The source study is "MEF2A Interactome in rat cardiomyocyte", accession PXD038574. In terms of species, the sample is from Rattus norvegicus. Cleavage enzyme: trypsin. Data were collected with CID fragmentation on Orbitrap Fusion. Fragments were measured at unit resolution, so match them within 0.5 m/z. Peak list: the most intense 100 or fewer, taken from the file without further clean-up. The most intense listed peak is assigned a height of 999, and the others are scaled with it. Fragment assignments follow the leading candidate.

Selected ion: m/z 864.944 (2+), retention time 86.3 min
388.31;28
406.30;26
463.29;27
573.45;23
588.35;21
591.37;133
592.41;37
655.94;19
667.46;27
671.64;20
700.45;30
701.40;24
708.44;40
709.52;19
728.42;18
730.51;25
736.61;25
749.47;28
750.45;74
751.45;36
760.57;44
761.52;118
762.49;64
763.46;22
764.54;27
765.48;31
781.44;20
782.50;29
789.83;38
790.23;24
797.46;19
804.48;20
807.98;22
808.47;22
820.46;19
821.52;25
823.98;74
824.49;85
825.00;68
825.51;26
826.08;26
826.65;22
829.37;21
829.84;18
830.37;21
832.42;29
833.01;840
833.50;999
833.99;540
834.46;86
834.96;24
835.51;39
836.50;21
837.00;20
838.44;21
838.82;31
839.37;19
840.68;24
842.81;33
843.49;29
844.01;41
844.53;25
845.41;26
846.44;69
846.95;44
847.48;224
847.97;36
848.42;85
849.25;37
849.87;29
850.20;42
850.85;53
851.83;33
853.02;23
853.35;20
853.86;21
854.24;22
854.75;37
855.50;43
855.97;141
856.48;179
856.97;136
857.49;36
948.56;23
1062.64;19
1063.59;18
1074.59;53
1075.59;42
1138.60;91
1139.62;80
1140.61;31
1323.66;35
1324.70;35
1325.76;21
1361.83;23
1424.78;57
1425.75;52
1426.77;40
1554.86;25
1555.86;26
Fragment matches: 406.30 b1, 463.29 b2, 573.45 b3-H2O, 591.37 b3, 592.41 b3 13C, 667.46 y5, 781.44 y6, 855.97 prec-H2O^2+, 948.56 b6, 1062.64 b7, 1138.60 y9, 1139.62 y9 13C, 1323.66 y11, 1324.70 y11 13C, 1554.86 b11, 1555.86 b11 13C
Candidates, best first: {"[+304.2054]-TGQPM[+15.9949]INLYTDR": 0.90}
Theoretical neutral mass: 1727.8819 Da
Bonds covered: 6 of 11
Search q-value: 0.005
Observed mass: 1727.873 Da